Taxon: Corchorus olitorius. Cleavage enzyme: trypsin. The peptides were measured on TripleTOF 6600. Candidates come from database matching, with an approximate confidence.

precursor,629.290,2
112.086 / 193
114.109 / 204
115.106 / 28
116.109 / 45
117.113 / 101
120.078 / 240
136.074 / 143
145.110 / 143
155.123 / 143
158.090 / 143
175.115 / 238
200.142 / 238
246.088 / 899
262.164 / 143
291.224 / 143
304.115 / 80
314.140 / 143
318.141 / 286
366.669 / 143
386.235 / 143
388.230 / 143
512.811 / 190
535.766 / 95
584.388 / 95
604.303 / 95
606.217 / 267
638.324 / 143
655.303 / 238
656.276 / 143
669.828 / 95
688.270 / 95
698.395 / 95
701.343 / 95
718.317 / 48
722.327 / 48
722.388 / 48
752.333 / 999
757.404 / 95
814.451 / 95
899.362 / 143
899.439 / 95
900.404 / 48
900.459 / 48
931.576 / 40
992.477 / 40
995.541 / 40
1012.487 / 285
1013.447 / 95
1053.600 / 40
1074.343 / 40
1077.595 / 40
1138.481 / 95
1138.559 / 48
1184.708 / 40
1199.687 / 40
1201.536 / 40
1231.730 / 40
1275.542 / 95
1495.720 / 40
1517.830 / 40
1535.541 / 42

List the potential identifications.
MNLFPGYMER
Estimated confidence: 99%

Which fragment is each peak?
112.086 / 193 [immonium R-NH3]
114.109 / 204 [?]
115.106 / 28 [?]
116.109 / 45 [?]
117.113 / 101 [?]
120.078 / 240 [immonium F]
136.074 / 143 [immonium Y]
145.110 / 143 [?]
155.123 / 143 [?]
158.090 / 143 [y1-NH3]
175.115 / 238 [y1]
200.142 / 238 [?]
246.088 / 899 [b2]
262.164 / 143 [?]
291.224 / 143 [?]
304.115 / 80 [?]
314.140 / 143 [?]
318.141 / 286 [int PGY]
366.669 / 143 [?]
386.235 / 143 [?]
388.230 / 143 [?]
512.811 / 190 [?]
535.766 / 95 [?]
584.388 / 95 [?]
604.303 / 95 [?]
606.217 / 267 [?]
638.324 / 143 [?]
655.303 / 238 [y5]
656.276 / 143 [?]
669.828 / 95 [?]
688.270 / 95 [?]
698.395 / 95 [?]
701.343 / 95 [?]
718.317 / 48 [?]
722.327 / 48 [?]
722.388 / 48 [?]
752.333 / 999 [y6]
757.404 / 95 [?]
814.451 / 95 [?]
899.362 / 143 [?]
899.439 / 95 [y7]
900.404 / 48 [?]
900.459 / 48 [?]
931.576 / 40 [?]
992.477 / 40 [?]
995.541 / 40 [?]
1012.487 / 285 [y8]
1013.447 / 95 [?]
1053.600 / 40 [?]
1074.343 / 40 [?]
1077.595 / 40 [?]
1138.481 / 95 [?]
1138.559 / 48 [?]
1184.708 / 40 [?]
1199.687 / 40 [?]
1201.536 / 40 [?]
1231.730 / 40 [?]
1275.542 / 95 [?]
1495.720 / 40 [?]
1517.830 / 40 [?]
1535.541 / 42 [?]

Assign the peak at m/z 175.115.
What appears at m/z 175.115 is y1, namely the last residue (R), charge 1+.

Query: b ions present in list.
b2.